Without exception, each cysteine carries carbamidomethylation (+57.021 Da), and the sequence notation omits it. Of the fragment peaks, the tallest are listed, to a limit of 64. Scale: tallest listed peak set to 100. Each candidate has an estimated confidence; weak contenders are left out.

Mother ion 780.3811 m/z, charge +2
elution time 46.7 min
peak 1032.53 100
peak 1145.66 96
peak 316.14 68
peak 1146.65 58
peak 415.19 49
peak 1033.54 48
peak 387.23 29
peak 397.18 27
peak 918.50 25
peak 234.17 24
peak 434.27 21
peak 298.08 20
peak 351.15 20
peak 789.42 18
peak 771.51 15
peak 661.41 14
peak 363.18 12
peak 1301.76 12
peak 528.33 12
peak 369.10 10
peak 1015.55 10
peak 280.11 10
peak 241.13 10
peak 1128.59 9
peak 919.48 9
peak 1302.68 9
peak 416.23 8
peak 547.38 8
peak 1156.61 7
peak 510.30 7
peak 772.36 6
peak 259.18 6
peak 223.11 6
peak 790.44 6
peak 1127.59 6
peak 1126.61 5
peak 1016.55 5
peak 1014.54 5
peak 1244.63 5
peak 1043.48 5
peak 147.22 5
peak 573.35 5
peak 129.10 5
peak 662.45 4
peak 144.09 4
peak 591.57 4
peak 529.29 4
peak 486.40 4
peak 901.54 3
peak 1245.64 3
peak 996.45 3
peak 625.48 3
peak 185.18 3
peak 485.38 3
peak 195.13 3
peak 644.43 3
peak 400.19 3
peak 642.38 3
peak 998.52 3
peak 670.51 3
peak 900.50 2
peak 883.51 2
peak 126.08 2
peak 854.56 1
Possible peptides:
1. [+42.0106]-ESGVINEQNLAESK: low
2. [+42.0106]-ESGVINEQNIAESK: low
The I/L forms fit the peaks equally well.
Fragment ions, assuming the first: y1-H2O = 129.10, a1 = 144.09, y1 = 147.22, y2 = 234.17, b2-H2O = 241.13, b2 = 259.18, b3-H2O = 298.08, b3 = 316.14, y3 = 363.18, a4 = 387.23, b4-H2O = 397.18, b4 = 415.19, y4 = 434.27, b5-H2O = 510.30, b5 = 528.33, y5 = 547.38, y10^2 = 573.35, b6 = 642.38, y6-NH3 = 644.43, y6 = 661.41, y6 M+1 = 662.45, y7 = 789.42, y7 M+1 = 790.44, y8-H2O = 900.50, y8-NH3 = 901.54, y8 = 918.50, y8 M+1 = 919.48, b9-NH3 = 996.45, y9-H2O = 1014.54, y9-NH3 = 1015.55, y9-NH3 M+1 = 1016.55, y9 = 1032.53, y9 M+1 = 1033.54, b10 = 1126.61, y10-H2O = 1127.59, y10-NH3 = 1128.59, y10 = 1145.66, y10 M+1 = 1146.65, y11 = 1244.63, y11 M+1 = 1245.64, y12 = 1301.76, y12 M+1 = 1302.68

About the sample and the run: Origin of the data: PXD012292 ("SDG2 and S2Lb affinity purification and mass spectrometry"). The sample is from Arabidopsis thaliana. Sample details: material: seedlings; time: 10 days old. Enzymatic digestion was performed using trypsin. Which instrument? Orbitrap Fusion. Fragment tolerance: 0.5 m/z.